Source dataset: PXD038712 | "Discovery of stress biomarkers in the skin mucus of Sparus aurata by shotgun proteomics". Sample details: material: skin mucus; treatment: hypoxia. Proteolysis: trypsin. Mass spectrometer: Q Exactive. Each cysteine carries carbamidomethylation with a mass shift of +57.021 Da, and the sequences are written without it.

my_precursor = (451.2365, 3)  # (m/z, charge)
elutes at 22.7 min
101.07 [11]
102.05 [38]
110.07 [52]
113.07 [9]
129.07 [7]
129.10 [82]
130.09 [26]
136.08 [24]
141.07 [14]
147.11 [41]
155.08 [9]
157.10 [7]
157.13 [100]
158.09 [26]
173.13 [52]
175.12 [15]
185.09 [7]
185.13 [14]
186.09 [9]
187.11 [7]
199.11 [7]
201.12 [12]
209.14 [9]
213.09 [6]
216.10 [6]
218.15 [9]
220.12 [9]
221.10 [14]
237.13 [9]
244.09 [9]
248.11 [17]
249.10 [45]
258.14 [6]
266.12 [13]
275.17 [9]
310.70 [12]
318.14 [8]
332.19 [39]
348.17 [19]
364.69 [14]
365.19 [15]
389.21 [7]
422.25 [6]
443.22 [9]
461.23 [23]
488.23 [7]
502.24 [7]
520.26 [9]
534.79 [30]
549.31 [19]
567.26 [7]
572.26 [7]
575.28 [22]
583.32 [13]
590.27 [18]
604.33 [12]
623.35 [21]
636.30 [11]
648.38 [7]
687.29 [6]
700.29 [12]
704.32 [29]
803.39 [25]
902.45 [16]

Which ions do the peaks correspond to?
y1 +K at 147.11, y2 +A at 218.15, y3 +G at 275.17, y4 +G at 332.19, y5 +E at 461.23, y6 +E at 590.27, y7 +N at 704.32, y8 +V at 803.39, y9 +V at 902.45, y10^2 +H at 520.26, b2 +AI at 185.13, b5 +QHV at 549.31, b6 +V at 648.38, y1-H2O at 129.10, y1-NH3 at 130.09, y2-NH3 at 201.12, y3-NH3 at 258.14, y5-H2O at 443.22, y6-H2O at 572.26, y7-NH3 at 687.29, y11-H2O^2 at 575.28, b9-NH3^2 at 502.24, a2 at 157.13, int GA at 129.07, int GGA at 186.09, int HV-CO at 209.14, int NE-CO at 216.10, int HV at 237.13, int NE at 244.09, int QH at 266.12, int QHV at 365.19, imm Q at 101.07, imm E at 102.05, imm H at 110.07

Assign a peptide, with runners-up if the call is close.
AIQHVVNEEGGAK
ID confidence: firm, 99%

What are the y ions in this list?
y1, y2, y3, y4, y5, y6, y7, y8, y9 and y10.

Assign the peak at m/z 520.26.
That's y10^2 at m/z 520.26, in other words the last 10 residues (HVVNEEGGAK), charge 2+.